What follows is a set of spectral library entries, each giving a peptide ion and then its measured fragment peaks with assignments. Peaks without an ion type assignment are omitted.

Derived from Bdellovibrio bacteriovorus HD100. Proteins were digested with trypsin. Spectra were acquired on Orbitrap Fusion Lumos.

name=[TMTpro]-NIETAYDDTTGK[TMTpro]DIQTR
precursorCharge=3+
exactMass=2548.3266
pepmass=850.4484
# MZ,rel. int.,Ion
276.165,61,y2
305.214,135,cleaved tag
391.262,66,a1
404.224,146,y3
419.257,495,b1
504.345,82,a2
517.308,1000,y4
532.341,257,b2
561.334,90,y7²⁺
605.356,56,internal-GK[TMTpro]D
611.855,71,y8²⁺
632.332,162,y5
661.382,383,b3
662.381,740,y9²⁺
719.895,332,y10²⁺
762.430,221,b4
777.408,69,y11²⁺
833.468,254,b5
844.776,367,precursor-NH3³⁺
944.981,82,y14²⁺
945.484,122,y14²⁺+i
996.528,87,b6
1009.504,100,y15²⁺
1017.016,210,b13²⁺
1066.046,61,y16²⁺
1073.559,58,b14²⁺
1111.560,316,b7
1222.710,56,y8
1226.585,303,b8
1323.749,167,y9
1438.778,135,y10
1553.811,100,y11
1554.812,111,y11+i
1716.871,120,y12
1717.870,138,y12+i
1787.900,81,y13
1888.953,89,y14
END
Probability: 99%

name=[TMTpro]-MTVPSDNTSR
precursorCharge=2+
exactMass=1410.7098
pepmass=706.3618
# MZ,rel. int.,Ion
244.140,18,y2-H2O
245.123,51,y2-NH3
262.150,64,y2
282.108,32,internal-PSD-H2O
300.118,37,internal-PSD
305.213,97,cleaved tag
363.197,32,y3
408.260,85,a1
414.160,76,internal-PSDN
436.255,272,b1
459.231,29,y4-H2O
460.214,114,y4-NH3
477.240,1000,y4
509.307,39,a2
515.207,54,internal-PSDNT
519.292,36,b2-H2O
537.302,327,b2
575.236,26,y5-NH3
592.271,28,y5
602.239,38,internal-PSDNTS
608.374,135,a3
618.359,108,b3-H2O
636.370,493,b3
697.353,124,precursor-H2O²⁺
758.340,31,y7-H2O
759.324,197,y7-NH3
776.351,498,y7
820.451,32,b5
875.422,119,y8
935.479,188,b6
958.455,32,y9-H2O
976.469,270,y9
1049.523,40,b7
END
Probability: 99%